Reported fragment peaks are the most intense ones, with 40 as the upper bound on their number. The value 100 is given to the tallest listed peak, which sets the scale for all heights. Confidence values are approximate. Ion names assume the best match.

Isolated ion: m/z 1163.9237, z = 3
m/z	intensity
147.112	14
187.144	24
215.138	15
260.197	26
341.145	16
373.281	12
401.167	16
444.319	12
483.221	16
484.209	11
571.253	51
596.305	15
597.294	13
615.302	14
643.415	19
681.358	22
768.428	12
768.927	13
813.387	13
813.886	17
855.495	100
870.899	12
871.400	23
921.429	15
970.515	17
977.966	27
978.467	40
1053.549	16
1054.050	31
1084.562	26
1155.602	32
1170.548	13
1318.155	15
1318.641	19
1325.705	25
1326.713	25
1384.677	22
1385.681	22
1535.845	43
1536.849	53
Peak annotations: {"y1 +K": 147.11, "y2 +L": 260.20, "y3 +I": 373.28, "y3++": 187.14, "y4 +A": 444.32, "y6 +QA": 643.42, "y8 +PD": 855.50, "y9 +D": 970.52, "y10 +N": 1084.56, "y11 +A": 1155.60, "y13 +GL": 1325.71, "y15 +PL": 1535.85, "y15++": 768.43, "y21++": 1053.55, "b2 +IT": 215.14, "b6": 615.30, "b12": 1384.68, "b18++": 977.97, "b6-H2O": 597.29, "internal PDQ": 341.15, "internal N[Deamidated]GLD": 401.17, "internal PDQAA": 483.22, "internal PGGPFD": 571.25, "internal PDQAAI": 596.31, "y15++ isotope": 768.93, "b18++ isotope": 978.47, "y21++ isotope": 1054.05, "y13 isotope": 1326.71, "b12 isotope": 1385.68, "y15 isotope": 1536.85}
Ranked matches:
#1 ITN[Deamidated]GLDLEDKFHPGGPFDPLGLANDPDQAAILK (confidence 0.85)
#2 anything else (confidence 0.15)
Modifications: deamidation on N3
Molecular formula: C157H241N39O51
Error: +0.8 ppm
Intensity explained: 83%
Backbone bonds with an ion: 14 of 32
Neutral mass: 3488.749 Da

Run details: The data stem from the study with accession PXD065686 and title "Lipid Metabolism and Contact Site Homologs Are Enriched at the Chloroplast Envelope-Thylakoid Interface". The sample material stems from Lathyrus oleraceus. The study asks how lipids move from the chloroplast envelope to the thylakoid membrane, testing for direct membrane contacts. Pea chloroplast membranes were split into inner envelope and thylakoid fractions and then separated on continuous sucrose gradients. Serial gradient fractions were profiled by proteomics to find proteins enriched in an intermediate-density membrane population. Experimental condition: material: chloroplast membrane fraction; extract: sucrose gradient membrane fraction, in-gel tryptic digest. enzyme=trypsin. Instrument = Orbitrap Eclipse.